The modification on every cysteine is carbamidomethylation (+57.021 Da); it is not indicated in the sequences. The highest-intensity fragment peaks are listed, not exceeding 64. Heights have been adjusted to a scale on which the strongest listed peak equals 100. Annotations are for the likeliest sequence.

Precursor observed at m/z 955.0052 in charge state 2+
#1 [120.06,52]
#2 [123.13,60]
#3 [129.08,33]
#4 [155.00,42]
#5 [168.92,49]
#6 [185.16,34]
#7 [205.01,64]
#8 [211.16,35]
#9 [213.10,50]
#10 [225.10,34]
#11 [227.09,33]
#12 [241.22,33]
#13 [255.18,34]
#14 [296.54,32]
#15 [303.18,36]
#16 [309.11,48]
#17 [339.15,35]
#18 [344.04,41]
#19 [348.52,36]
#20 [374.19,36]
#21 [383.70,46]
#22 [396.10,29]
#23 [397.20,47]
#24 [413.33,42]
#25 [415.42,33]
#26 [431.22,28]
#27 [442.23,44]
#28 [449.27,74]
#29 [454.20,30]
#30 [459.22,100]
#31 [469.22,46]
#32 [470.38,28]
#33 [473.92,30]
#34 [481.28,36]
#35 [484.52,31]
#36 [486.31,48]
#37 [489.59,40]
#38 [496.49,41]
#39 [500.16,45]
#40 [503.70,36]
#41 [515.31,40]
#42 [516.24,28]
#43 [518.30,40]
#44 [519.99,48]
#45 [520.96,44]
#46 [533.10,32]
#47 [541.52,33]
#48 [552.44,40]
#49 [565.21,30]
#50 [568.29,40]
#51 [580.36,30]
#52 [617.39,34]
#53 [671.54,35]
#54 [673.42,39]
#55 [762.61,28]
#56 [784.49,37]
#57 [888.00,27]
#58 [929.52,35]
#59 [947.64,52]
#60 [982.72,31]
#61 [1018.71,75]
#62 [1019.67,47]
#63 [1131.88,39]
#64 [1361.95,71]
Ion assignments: 459.22 y5, 671.54 y7 +VI, 784.49 y8 +L, 947.64 y9 +Y, 1018.71 y10 +A, 1131.88 y11 +I, 1361.95 y13 +DD, 205.01 b2 +FG, 449.27 b4 +ED, 129.08 y1-18, 431.22 b4-18, 1019.67 y10 M+1
Best match: FGEDVDDIAYLVIGIAAK (0.99)
Share of listed intensity explained: 25%
Bonds covered: 9 of 17
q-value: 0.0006
Protein: PTS system mannitol-specific EIICBA component (mtlA, P57635)
Protein positions: 573-590
Measured neutral mass: 1907.996 Da

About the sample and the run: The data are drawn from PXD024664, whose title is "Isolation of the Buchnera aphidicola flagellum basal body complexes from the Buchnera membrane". The sample was obtained from Buchnera aphidicola str. APS (Acyrthosiphon pisum). The sample: strain: APS (symbiont of Acyrthosiphon pisum); material: Buchnera cells isolated from pea aphids; host: Acyrthosiphon pisum line LSR1, 4th instar. Enzyme used for proteolysis: trypsin. Data acquired on Orbitrap Fusion. The fragment scans are low resolution (about ±0.5 m/z).